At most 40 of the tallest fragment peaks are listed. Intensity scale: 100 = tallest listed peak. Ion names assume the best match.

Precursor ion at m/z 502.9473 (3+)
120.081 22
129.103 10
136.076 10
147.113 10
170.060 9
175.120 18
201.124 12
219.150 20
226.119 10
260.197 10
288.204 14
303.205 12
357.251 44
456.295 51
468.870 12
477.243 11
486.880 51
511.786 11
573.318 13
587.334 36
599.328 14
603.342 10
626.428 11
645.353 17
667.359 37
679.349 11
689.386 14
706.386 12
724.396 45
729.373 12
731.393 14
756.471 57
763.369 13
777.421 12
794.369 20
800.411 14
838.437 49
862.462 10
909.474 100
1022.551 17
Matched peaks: {"175.120": "y1", "288.204": "y2", "456.295": "y4", "587.334": "y5", "724.396": "y6", "838.437": "y7", "909.474": "y8", "1022.551": "y9", "511.786": "y9^2"}
Putative IDs:
- IQATALANHMPALR (0.99)
Molecular formula: C65H111N21O18S
Precursor error: +4.2 ppm
Intensity explained: 39%
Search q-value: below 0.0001
Protein's organism: Toxoplasma gondii
Order not fixed by the main ion series: I1-A5, P11-A12

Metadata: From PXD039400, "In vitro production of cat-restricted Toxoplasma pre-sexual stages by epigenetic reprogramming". The study covers Homo sapiens and Toxoplasma gondii RH. Experimental condition: strain: RH AP2XII-1 mAID / AP2XI-2 mAID; material: infected human foreskin fibroblast cells; genotype: AP2XII-1 and AP2XI-2 conditional double knockdown (auxin-inducible degron); treatment: indole-3-acetic acid (AP2 depletion); time: 48 h; medium: DMEM with 10% fetal bovine serum. The digest was prepared with trypsin. The mass spectrometer was Q Exactive HF.